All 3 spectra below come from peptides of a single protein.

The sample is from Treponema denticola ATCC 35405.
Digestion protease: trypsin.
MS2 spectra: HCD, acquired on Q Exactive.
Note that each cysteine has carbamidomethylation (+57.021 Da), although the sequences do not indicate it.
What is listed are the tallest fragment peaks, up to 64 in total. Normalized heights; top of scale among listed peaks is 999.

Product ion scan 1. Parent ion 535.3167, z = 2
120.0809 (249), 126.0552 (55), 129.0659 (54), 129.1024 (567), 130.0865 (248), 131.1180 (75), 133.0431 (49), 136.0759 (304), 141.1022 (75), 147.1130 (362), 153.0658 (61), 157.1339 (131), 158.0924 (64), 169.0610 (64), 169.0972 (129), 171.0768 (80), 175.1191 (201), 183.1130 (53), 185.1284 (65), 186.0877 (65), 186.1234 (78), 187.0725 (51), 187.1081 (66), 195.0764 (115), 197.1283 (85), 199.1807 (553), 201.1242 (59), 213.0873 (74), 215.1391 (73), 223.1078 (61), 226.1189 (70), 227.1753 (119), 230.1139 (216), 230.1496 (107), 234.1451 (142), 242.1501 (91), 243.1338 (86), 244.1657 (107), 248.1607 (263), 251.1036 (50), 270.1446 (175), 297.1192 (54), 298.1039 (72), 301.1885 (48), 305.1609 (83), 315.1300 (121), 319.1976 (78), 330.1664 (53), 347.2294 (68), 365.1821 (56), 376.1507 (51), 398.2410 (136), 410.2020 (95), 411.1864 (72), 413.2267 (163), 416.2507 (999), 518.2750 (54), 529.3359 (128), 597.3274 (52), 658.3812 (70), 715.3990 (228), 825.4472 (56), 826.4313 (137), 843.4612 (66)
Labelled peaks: {"y1": 147.11, "y2": 248.16, "y3": 319.20, "y4": 416.25, "y5": 529.34, "y6": 658.38, "y7": 715.40, "y8": 843.46, "b2": 227.18, "y1-H2O": 129.10, "y1-NH3": 130.09, "y2-H2O": 230.15, "y3-H2O": 301.19, "y4-H2O": 398.24, "y8-H2O": 825.45, "y8-NH3": 826.43, "y8-H2O(2+)": 413.23, "a2": 199.18, "internal PA-CO": 141.10, "internal QG-CO": 158.09, "internal GE-H2O": 169.06, "internal PA": 169.10, "internal QG": 186.09, "internal GE": 187.07, "internal EL-CO": 215.14, "internal LQ": 242.15, "internal EL": 243.13, "internal PAT": 270.14, "internal QGE-H2O": 297.12, "internal QGE": 315.13}
Shortlist:
#1 ILQGELPATK (prob. 0.99)

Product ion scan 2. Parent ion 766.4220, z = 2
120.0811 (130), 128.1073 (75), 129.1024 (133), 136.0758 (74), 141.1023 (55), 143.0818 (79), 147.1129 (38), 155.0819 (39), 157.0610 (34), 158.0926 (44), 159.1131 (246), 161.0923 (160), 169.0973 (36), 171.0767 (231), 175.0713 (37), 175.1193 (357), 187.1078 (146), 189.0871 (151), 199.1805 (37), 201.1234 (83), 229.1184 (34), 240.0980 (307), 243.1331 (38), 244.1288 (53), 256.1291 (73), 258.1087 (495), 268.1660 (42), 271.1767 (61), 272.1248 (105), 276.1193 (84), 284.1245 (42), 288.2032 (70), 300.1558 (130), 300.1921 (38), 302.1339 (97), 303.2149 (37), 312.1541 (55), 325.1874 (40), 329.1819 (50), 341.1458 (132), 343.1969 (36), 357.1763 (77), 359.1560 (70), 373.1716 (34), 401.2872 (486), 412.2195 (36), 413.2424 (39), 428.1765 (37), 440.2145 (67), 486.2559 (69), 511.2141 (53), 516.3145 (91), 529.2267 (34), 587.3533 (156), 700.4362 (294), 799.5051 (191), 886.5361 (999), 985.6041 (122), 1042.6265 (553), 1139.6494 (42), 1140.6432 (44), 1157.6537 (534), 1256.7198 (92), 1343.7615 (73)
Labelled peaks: {"y1": 175.12, "y2": 288.20, "y3": 401.29, "y4": 516.31, "y5": 587.35, "y6": 700.44, "y7": 799.51, "y8": 886.54, "y9": 985.60, "y10": 1042.63, "y11": 1157.65, "y12": 1256.72, "y13": 1343.76, "b2": 189.09, "b3": 276.12, "y1-NH3": 158.09, "y2-NH3": 271.18, "y11-H2O": 1139.65, "b2-H2O": 171.08, "b3-H2O": 258.11, "b4-H2O": 357.18, "b6-H2O": 529.23, "a2": 161.09, "internal SS-H2O": 157.06, "internal SV-CO": 159.11, "internal SV-H2O": 169.10, "internal SS": 175.07, "internal SV": 187.11, "internal DI-CO": 201.12, "internal DI": 229.12, "internal GVS": 244.13, "internal VDG": 272.12, "internal SVD-H2O": 284.12, "internal LAD": 300.16, "internal SVL": 300.19, "internal SVD": 302.13, "internal GVSV": 343.20, "internal SVDG": 359.16, "internal LADI": 413.24, "y11-H2O isotope": 1140.64}
Shortlist:
#1 TSSVDGVSVLADILR (prob. 0.99)

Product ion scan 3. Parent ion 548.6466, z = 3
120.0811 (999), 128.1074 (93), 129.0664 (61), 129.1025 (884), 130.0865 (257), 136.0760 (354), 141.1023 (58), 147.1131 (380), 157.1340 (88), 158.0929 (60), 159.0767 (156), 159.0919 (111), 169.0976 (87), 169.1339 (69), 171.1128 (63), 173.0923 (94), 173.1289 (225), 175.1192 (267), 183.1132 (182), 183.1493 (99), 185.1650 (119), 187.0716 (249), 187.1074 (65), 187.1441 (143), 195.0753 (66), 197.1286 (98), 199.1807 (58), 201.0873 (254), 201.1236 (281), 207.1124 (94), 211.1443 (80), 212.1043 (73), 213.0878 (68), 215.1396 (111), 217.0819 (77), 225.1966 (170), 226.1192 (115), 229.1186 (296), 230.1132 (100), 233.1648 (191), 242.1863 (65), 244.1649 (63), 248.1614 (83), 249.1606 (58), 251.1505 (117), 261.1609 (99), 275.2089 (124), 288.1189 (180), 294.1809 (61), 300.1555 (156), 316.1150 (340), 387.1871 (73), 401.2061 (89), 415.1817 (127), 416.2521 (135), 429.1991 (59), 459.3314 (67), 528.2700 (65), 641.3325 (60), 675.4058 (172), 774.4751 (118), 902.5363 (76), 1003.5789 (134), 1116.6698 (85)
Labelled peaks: {"y1": 147.11, "y2": 275.21, "y4": 459.33, "y6": 675.41, "y7": 774.48, "y8": 902.54, "y9": 1003.58, "y10": 1116.67, "b2": 229.12, "b3": 300.16, "b4": 429.20, "b5": 528.27, "y1-H2O": 129.10, "y1-NH3": 130.09, "a2": 201.12, "a4": 401.21, "internal SEA": 288.12, "internal DAE": 316.12, "internal VSEA": 387.19, "internal DAEV": 415.18}
Shortlist:
#1 IDAEVLTQVSEALKK (prob. 0.99)

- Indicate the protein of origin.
  Flagellar motor switch protein FliG (TDE_1285, Q73N70).

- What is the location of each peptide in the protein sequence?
  ILQGELPATK (141-150), IDAEVLTQVSEALKK (188-202), TSSVDGVSVLADILR (212-226).

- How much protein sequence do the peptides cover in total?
  Of the 355 residues in the protein, the peptides cover 40, or 11%.